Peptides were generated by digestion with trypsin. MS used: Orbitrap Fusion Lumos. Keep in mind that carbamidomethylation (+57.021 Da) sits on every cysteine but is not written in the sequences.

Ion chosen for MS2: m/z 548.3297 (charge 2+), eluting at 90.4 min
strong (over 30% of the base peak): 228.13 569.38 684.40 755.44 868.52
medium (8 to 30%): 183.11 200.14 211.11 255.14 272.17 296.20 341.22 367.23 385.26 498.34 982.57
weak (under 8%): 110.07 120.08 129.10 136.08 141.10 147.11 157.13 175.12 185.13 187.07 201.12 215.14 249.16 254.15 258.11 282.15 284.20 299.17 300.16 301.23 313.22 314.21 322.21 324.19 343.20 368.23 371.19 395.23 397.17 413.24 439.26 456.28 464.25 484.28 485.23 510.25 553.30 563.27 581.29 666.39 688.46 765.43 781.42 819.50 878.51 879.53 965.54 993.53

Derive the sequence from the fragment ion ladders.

The 2+ precursor ion, m/z 548.3297, has neutral mass 1094.645 Da.

y series, read from the C-terminus, starting from water plus a proton (19.018):
y1 175.12: +156.10 = R
y2 272.17: +97.05 = P
y3 385.26: +113.09 = L/I
y4 498.34: +113.08 = L/I
y5 569.38: +71.04 = A
y6 684.40: +115.02 = D
y7 755.44: +71.04 = A
y8 868.52: +113.08 = L/I
y9 982.57: +114.05 = N
Whole peptide (MH+) minus the last y ion: 113.08 = L/I

b-ion ladder, read starting at the N-terminus, from a single proton (1.007):
b2 228.13: +227.12 = a gap (could be A + R, or L/I + N, or Q + V, in either order)
b3 341.22: +113.09 = L/I

The sequence assigned to this spectrum is LNLADALIPR, and its computed mass is 1094.645 Da. The masses do not tell L from I, so that choice is not read from the ladders.

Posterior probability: 99%
Labelled peaks:
175.12  y1
272.17  y2
385.26  y3
498.34  y4
569.38  y5
684.40  y6
755.44  y7
868.52  y8
982.57  y9
228.13  b2
341.22  b3
255.14  y2-NH3
368.23  y3-NH3
666.39  y6-H2O
965.54  y9-NH3
211.11  b2-NH3
324.19  b3-NH3
395.23  b4-NH3
510.25  b5-NH3
581.29  b6-NH3
200.14  a2
313.22  a3
157.13  LA-CO internal
185.13  LA internal
187.07  AD internal
258.11  ADA internal
299.17  NLA internal
300.16  LAD internal
371.19  LADA internal
413.24  DALI internal